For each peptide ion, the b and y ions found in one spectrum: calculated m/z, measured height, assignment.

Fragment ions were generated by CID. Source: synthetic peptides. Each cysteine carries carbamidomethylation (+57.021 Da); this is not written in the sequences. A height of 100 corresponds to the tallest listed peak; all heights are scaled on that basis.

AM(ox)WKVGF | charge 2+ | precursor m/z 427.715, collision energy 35
"166.0863","7" y1;
"219.0798","21" b2;
"223.1077","8" y2;
"267.1307","3" b4 2+;
"322.1761","3" y3;
"392.1965","26" y6 2+;
"405.1591","8" b3;
"450.2711","10" y4;
"533.2541","3" b4;
"632.3225","10" b5;
"636.3504","100" y5;
"689.3439","7" b6

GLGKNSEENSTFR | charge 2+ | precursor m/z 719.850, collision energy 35
"322.1874","5" y2;
"356.2292","5" b4;
"423.2350","6" y3;
"470.2722","12" b5;
"510.2671","12" y4;
"557.3042","4" b6;
"606.2862","31" y10 2+;
"624.3100","22" y5;
"634.7969","81" y11 2+;
"686.3468","10" b7;
"691.3389","6" y12 2+;
"753.3526","31" y6;
"815.3893","7" b8;
"882.3952","21" y7;
"929.4323","4" b9;
"969.4272","66" y8;
"1016.4644","3" b10;
"1083.4701","100" y9;
"1117.5120","2" b11;
"1211.5651","2" y10;
"1264.5804","3" b12;
"1268.5865","5" y11

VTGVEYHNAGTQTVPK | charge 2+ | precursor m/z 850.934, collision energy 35
"244.1656","16" y2;
"343.2340","5" y3;
"357.2133","3" b4;
"444.2816","8" y4;
"458.2484","3" y9 2+;
"486.2558","5" b5;
"526.7778","4" y10 2+;
"572.3402","6" y5;
"608.3094","6" y11 2+;
"629.2966","1" b12 2+;
"649.3192","10" b6;
"673.3879","16" y6;
"679.8204","16" b13 2+;
"722.3650","7" y13 2+;
"730.4094","24" y7;
"750.8757","38" y14 2+;
"777.8810","4" b15 2+;
"786.3781","31" b7;
"801.4465","36" y8;
"900.4210","16" b8;
"915.4894","43" y9;
"971.4581","22" b9;
"1028.4796","7" b10;
"1052.5483","46" y10;
"1129.5272","5" b11;
"1215.6117","30" y11;
"1257.5858","12" b12;
"1344.6543","14" y12;
"1358.6335","17" b13;
"1457.7019","100" b14

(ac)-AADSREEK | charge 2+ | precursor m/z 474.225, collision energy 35
"147.1128","10" y1;
"185.0921","5" b2;
"272.1297","6" b5 2+;
"276.1554","44" y2;
"281.1532","1" y4 2+;
"300.1190","5" b3;
"324.6692","76" y5 2+;
"382.1827","44" y6 2+;
"387.1510","2" b4;
"401.1723","5" b7 2+;
"417.7012","82" y7 2+;
"543.2521","11" b5;
"561.2991","4" y4;
"648.3311","22" y5;
"672.2947","100" b6;
"763.3581","18" y6;
"801.3373","42" b7;
"834.3952","11" y7

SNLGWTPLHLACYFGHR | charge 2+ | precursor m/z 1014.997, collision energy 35
"312.1779","1" y2;
"369.1993","4" y3;
"372.1878","1" b4;
"512.2451","3" y8 2+;
"516.2678","5" y4;
"558.2671","4" b5;
"580.7745","4" y9 2+;
"637.3166","2" y10 2+;
"659.3148","9" b6;
"679.3311","7" y5;
"685.8430","18" y11 2+;
"736.3668","20" y12 2+;
"756.3675","2" b7;
"829.4064","8" y13 2+;
"830.9007","3" b14 2+;
"839.3617","18" y6;
"857.9172","20" y14 2+;
"859.4114","5" b15 2+;
"869.4516","5" b8;
"910.3988","35" y7;
"914.4592","19" y15 2+;
"927.9409","1" b16 2+;
"971.4807","6" y16 2+;
"1006.5105","49" b9;
"1023.4829","23" y8;
"1119.5946","15" b10;
"1160.5417","30" y9;
"1190.6317","10" b11;
"1273.6259","5" y10;
"1350.6624","4" b12;
"1370.6786","100" y11;
"1471.7263","25" y12;
"1513.7256","4" b13;
"1660.7941","3" b14;
"1714.8271","2" y14;
"1717.8156","1" b15;
"1854.8744","5" b16

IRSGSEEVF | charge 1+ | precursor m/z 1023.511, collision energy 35
"357.2245","2" b3;
"501.2780","5" b5;
"630.3206","45" b6;
"759.3632","100" b7;
"858.4316","36" b8;
"910.4265","5" y8

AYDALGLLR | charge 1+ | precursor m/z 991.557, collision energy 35
"458.3085","1" y4;
"571.3926","2" y5;
"591.2773","3" b6;
"642.4297","100" y6;
"704.3614","5" b7;
"757.4567","5" y7;
"817.4454","1" b8